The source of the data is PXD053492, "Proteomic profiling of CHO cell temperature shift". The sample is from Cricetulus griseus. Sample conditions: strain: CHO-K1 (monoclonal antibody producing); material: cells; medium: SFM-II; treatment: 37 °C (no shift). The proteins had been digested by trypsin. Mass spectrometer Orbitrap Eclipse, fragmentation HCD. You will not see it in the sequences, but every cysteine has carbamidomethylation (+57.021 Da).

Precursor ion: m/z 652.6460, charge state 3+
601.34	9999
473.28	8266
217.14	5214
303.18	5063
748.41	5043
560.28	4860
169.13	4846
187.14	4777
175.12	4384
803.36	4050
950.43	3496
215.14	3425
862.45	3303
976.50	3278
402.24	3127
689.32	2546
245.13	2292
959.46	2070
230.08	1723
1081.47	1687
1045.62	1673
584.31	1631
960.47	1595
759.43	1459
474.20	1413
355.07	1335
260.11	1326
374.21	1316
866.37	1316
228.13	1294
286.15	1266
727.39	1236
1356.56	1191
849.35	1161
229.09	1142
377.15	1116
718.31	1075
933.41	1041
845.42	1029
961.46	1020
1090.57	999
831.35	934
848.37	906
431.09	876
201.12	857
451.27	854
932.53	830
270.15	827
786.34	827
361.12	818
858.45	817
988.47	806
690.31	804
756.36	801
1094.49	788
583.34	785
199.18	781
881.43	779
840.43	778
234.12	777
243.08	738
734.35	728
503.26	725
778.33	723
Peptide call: LMNDFSSALNNFQAVQR as its M+1 isotope
Assignment confidence: low, 40%
Could also be: LMNDFSSALN[Deamidated]NFQAVQR, very low, 10%
Observed mass: 1954.916 Da (M+1 peak)
Assigned peaks, taking the likeliest candidate:
y1	175.12
y2	303.18
y3	402.24
y4	473.28
y5	601.34
y6	748.41
y7	862.45
y8	976.50
b2	245.13
b4	474.20
b8	866.37
y2-NH3	286.15
y5-NH3	584.31
y7-NH3	845.42
a2	217.14
internal-LN	228.13
internal-NN	229.09
internal-ND	230.08
internal-MND	361.12
internal-NDF	377.15